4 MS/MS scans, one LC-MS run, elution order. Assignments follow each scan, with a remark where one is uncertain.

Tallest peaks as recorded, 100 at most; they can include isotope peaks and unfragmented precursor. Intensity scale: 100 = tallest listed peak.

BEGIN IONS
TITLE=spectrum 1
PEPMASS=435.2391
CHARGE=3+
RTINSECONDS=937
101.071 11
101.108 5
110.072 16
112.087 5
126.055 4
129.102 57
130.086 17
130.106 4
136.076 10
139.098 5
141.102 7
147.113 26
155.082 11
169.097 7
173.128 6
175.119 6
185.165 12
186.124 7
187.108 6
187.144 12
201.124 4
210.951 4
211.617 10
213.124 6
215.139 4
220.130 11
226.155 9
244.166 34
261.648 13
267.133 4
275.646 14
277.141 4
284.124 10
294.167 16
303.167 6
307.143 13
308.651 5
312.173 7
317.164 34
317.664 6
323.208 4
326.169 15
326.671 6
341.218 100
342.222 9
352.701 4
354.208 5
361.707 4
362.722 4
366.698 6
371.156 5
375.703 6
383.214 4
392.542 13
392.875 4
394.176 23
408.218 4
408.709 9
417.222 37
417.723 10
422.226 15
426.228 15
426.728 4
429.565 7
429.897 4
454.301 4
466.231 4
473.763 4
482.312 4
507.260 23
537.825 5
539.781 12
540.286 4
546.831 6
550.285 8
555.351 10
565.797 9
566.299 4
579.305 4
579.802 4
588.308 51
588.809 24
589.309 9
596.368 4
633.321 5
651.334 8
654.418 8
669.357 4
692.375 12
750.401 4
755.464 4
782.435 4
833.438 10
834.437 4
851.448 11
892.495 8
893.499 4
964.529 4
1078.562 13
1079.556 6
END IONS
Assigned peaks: 147.113 y1 | 307.143 y2 | 394.176 y3 | 507.260 y4 | 692.375 y5 | 892.495 y7 | 1078.562 y9 | 539.781 y9++ | 588.308 y10++ | 392.542 y10+++ | 226.155 b2 | 579.305 b10++ | 129.102 y1-H2O | 130.086 y1-NH3 | 579.802 y10-NH3++ | 101.108 a1 | 429.565 prec-NH3+++ | 284.124 int(PGE) | 371.156 int(PGES) | 669.357 int(PGESLK[+57.0215]) | 130.106 y1-H2O 13C | 392.875 y10+++ 13C | 429.897 prec-NH3+++ 13C | 540.286 y9++ 13C | 588.809 y10++ 13C | 589.309 y10++ 13C2 | 893.499 y7 13C | 1079.556 y9 13C
Best hit: KPGESLK[+57.0215]ISC[+57.0215]K
Probability correct: 75%

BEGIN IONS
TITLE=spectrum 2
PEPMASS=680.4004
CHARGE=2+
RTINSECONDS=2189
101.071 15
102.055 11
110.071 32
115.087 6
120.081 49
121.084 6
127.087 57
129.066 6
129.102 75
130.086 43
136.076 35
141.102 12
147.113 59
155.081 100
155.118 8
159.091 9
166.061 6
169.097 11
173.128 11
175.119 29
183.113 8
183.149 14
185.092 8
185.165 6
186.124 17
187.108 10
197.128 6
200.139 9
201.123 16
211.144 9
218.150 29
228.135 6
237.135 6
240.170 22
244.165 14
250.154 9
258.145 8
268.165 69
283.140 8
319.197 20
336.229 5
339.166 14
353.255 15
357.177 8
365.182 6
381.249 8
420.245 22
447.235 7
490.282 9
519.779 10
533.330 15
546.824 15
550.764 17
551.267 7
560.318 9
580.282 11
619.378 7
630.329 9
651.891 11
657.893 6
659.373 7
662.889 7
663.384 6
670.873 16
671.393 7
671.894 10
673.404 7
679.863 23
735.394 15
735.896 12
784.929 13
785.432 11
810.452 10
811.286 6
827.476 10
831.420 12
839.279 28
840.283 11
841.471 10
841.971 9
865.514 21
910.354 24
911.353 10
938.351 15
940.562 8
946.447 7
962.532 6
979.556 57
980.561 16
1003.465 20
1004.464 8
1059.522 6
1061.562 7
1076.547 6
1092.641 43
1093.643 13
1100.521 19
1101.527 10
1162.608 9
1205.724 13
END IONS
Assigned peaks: 147.113 y1 | 218.150 y2 | 319.197 y3 | 420.245 y4 | 533.330 y5 | 865.514 y7 | 979.556 y8 | 490.282 y8++ | 1092.641 y9 | 546.824 y9++ | 1205.724 y10 | 651.891 y11++ | 155.081 b2 | 268.165 b3 | 381.249 b4 | 827.476 b7 | 940.562 b8 | 129.102 y1-H2O | 130.086 y1-NH3 | 200.139 y2-H2O | 201.123 y2-NH3 | 962.532 y8-NH3 | 250.154 b3-H2O | 810.452 b7-NH3 | 127.087 a2 | 240.170 a3 | 353.255 a4 | 671.393 prec-H2O++ | 671.894 prec-NH3++ | 183.149 int(PL-CO) | 211.144 int(PL) | 228.135 int(LN) | 447.235 int(NK[+57.0215]F) | 560.318 int(LNK[+57.0215]F) | 120.081 imm F | 121.084 imm F 13C | 980.561 y8 13C | 1093.643 y9 13C
Best hit: GPLLNK[+57.0215]FLTTAK
Probability correct: 75%

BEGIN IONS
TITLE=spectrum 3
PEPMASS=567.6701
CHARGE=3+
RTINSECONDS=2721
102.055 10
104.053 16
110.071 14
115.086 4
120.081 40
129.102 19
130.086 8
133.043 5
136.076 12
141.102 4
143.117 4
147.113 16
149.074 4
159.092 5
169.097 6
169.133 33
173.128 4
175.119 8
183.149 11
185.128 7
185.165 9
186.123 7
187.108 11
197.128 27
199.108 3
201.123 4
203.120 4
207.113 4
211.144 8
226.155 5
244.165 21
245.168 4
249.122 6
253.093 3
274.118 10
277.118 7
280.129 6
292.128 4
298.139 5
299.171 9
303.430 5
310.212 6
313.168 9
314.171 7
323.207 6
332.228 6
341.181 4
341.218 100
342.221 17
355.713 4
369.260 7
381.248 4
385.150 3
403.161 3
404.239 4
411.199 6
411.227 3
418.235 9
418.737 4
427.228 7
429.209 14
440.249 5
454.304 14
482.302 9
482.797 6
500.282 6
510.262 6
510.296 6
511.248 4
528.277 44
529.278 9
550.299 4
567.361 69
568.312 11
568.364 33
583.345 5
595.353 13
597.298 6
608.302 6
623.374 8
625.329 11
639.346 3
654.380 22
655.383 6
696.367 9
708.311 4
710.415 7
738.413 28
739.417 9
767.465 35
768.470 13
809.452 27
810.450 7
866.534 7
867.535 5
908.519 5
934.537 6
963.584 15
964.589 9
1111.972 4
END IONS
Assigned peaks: 147.113 y1 | 244.165 y2 | 341.218 y3 | 454.304 y4 | 583.345 y5 | 654.380 y6 | 767.465 y7 | 866.534 y8 | 963.584 y9 | 482.302 y9++ | 429.209 b3 | 528.277 b4 | 625.329 b5 | 313.168 b5++ | 738.413 b6 | 418.235 b7++ | 934.537 b8 | 129.102 y1-H2O | 130.086 y1-NH3 | 226.155 y2-H2O | 323.207 y3-H2O | 298.139 b2-NH3 | 411.199 b3-H2O | 510.262 b4-H2O | 511.248 b4-NH3 | 608.302 b5-NH3 | 102.055 a1 | 500.282 a4 | 710.415 a6 | 169.133 int(VP-CO) | 183.149 int(PL-CO) | 185.128 int(IA) | 197.128 int(VP) | 211.144 int(PL) | 310.212 int(VPL) | 314.171 int(IAE) | 381.248 int(PVIA) | 623.374 int(PVIAEL) | 245.168 y2 13C | 342.221 y3 13C | 418.737 b7++ 13C | 529.278 b4 13C | 655.383 y6 13C | 739.417 b6 13C | 768.470 y7 13C | 867.535 y8 13C | 964.589 y9 13C
Best hit: EK[+57.0215]NVPLPVIAELPPK
Probability correct: 45%
Close rivals: [+57.0215]-EKNVPLPVIAELPPK, 30%
Localization is not certain.

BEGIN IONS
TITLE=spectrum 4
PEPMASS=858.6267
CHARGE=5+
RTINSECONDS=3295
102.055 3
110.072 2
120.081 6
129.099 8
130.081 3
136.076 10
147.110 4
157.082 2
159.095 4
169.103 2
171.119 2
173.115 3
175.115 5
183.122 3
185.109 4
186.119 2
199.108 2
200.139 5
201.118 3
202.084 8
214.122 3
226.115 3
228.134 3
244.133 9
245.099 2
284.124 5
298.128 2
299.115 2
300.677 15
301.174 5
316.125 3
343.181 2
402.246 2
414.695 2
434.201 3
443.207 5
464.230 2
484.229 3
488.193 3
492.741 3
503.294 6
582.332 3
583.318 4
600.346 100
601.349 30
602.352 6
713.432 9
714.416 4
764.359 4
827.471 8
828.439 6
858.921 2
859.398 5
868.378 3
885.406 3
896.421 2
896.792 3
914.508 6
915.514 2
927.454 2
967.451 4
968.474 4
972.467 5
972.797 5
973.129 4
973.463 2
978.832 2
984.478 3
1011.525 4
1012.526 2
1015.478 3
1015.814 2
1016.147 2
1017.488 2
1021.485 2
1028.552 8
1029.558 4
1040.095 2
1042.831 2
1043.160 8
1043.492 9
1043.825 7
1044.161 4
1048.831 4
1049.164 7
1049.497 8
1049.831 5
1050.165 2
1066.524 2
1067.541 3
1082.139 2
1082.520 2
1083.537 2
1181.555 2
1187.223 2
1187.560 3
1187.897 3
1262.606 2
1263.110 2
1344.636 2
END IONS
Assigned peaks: 402.246 y3 | 503.294 y4 | 600.346 y5 | 300.677 y5++ | 713.432 y6 | 827.471 y7 | 914.508 y8 | 1028.552 y9 | 228.134 b2 | 885.406 b7 | 443.207 b7++ | 984.478 b8 | 492.741 b8++ | 1083.537 b9 | 582.332 y5-H2O | 583.318 y5-NH3 | 1011.525 y9-NH3 | 868.378 b7-NH3 | 434.201 b7-H2O++ | 967.451 b8-NH3 | 484.229 b8-NH3++ | 1066.524 b9-NH3 | 1262.606 b21-NH3++ | 200.139 a2 | 199.108 int(PT) | 202.084 int(NS) | 316.125 int(NSN) | 102.055 imm E | 110.072 imm H | 136.076 imm Y | 601.349 y5 13C | 602.352 y5 13C2 | 915.514 y8 13C | 1012.526 y9-NH3 13C | 1029.558 y9 13C | 1263.110 b21-NH3++ 13C
Best hit: QVK[+57.0215]DNENVVNEYSSELEKHQLYIDETVNSNIPTNLR
Probability correct: 30%

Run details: The study's record names Homo sapiens and Mycobacterium tuberculosis H37Rv. Recorded for this sample: material: exhaled breath condensate; extract: total protein, trypsin digest. Proteins were cut into peptides with trypsin. These spectra were measured on Q Exactive HF-X.